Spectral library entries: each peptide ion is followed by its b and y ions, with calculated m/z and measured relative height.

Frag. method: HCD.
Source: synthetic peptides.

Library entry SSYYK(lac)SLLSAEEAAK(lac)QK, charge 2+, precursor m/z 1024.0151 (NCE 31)
147.113 78 y1
175.071 7 b2
275.171 113 y2
338.135 291 b3
475.287 339 y3
501.198 116 b4
517.262 4 y9++
546.325 219 y4
617.362 164 y5
630.346 16 y11++
701.314 120 b5
746.404 177 y6
751.357 3 b13++
773.920 39 y13++
788.346 75 b6
875.447 290 y7
901.430 82 b7
936.983 18 y15++
946.484 346 y8
980.499 61 y16++
1014.514 71 b8
1033.516 999 y9
1101.546 21 b9
1146.600 525 y10
1259.684 165 y11
1301.626 7 b11
1346.716 671 y12
1501.706 10 b13
1546.832 182 y13
1709.896 24 y14

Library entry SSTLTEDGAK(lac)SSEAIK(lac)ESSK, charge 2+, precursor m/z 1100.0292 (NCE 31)
147.113 114 y1
234.145 56 y2
276.119 197 b3
321.177 577 y3
389.203 81 b4
450.219 379 y4
490.251 111 b5
569.285 29 y10++
575.267 78 b11++
619.293 134 b6
650.336 769 y5
669.343 138 y11++
763.420 156 y6
775.365 40 b15++
791.342 12 b8
834.457 269 y7
855.407 92 y15++
862.379 26 b9
963.499 94 y8
1050.531 392 y9
1062.495 83 b10
1137.563 999 y10
1337.679 318 y11
1408.717 67 y12
1465.738 433 y13
1580.765 317 y14
1709.808 151 y15

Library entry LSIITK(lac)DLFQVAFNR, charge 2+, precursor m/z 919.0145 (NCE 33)
175.119 141 y1
201.123 195 b2
289.162 133 y2
314.207 233 b3
427.292 36 b4
436.230 220 y3
507.267 407 y4
528.339 33 b5
606.336 221 y5
728.455 15 b6
734.394 302 y6
843.482 33 b7
881.463 504 y7
994.547 406 y8
1109.574 723 y9
1309.690 522 y10
1410.738 999 y11
1523.822 268 y12
1636.906 17 y13
1723.938 16 y14

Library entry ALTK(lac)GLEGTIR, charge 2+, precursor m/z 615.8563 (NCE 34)
175.119 95 y1
185.128 176 b2
272.160 6 b5++
286.176 43 b3
288.203 25 y2
373.214 8 y7++
389.251 14 y3
446.272 189 y4
473.272 90 y8++
523.796 81 y9++
543.314 13 b5
575.315 202 y5
688.399 145 y6
745.420 999 y7
945.536 303 y8
1046.584 384 y9
1159.668 6 y10

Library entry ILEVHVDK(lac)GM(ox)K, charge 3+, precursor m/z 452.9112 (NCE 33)
147.113 560 y1
227.175 219 b2
294.148 130 y2
351.170 189 y3
451.724 999 y7++
501.258 337 y8++
551.286 362 y4
565.779 146 y9++
622.321 403 y10++
666.313 488 y5
765.381 660 y6
902.440 456 y7
1001.508 81 y8

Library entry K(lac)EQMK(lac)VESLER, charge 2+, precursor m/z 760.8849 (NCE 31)
175.119 999 y1
304.162 216 y2
330.166 451 b2
417.246 95 y3
458.225 660 b3
466.756 6 y7++
504.278 474 y4
532.276 72 y8++
589.265 103 b4
596.306 43 y9++
609.308 2 b9++
633.320 643 y5
732.389 604 y6
888.450 24 b6
932.505 428 y7
1017.492 3 b7
1063.545 519 y8
1191.604 517 y9
1320.646 211 y10

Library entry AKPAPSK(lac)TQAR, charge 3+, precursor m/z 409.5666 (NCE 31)
175.119 399 y1
200.139 315 b2
233.145 44 b5++
238.135 94 y4++
246.156 149 y2
297.192 64 b3
368.229 222 b4
374.215 330 y3
381.709 4 y6++
427.243 10 b8++
430.235 681 y7++
465.754 47 y8++
475.262 999 y4
491.272 24 b9++
514.280 136 y9++
578.328 37 y10++
675.378 207 y5
752.430 34 b7
762.410 228 y6
859.463 248 y7
930.500 26 y8
981.536 6 b9

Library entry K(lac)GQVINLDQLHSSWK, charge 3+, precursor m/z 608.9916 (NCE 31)
147.113 999 y1
254.132 20 y4++
299.682 11 b5++
322.661 164 y5++
333.192 101 y2
356.703 76 b6++
386.203 342 b3
420.224 151 y3
485.272 162 b4
507.256 115 y4
598.356 58 b5
614.309 194 y10++
644.315 199 y5
670.852 111 y11++
720.386 64 y12++
757.399 230 y6
885.458 81 y7
1000.485 169 y8
1068.568 16 b9
1227.612 117 y10

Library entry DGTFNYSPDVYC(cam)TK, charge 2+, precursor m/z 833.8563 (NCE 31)
147.113 333 y1
173.056 178 b2
248.160 413 y2
274.103 467 b3
408.191 519 y3
485.221 67 y8++
535.215 43 b5
571.254 761 y4
670.323 109 y5
698.278 91 b6
785.310 7 b7
785.350 21 y6
882.403 924 y7
969.435 999 y8
1132.498 237 y9
1246.541 217 y10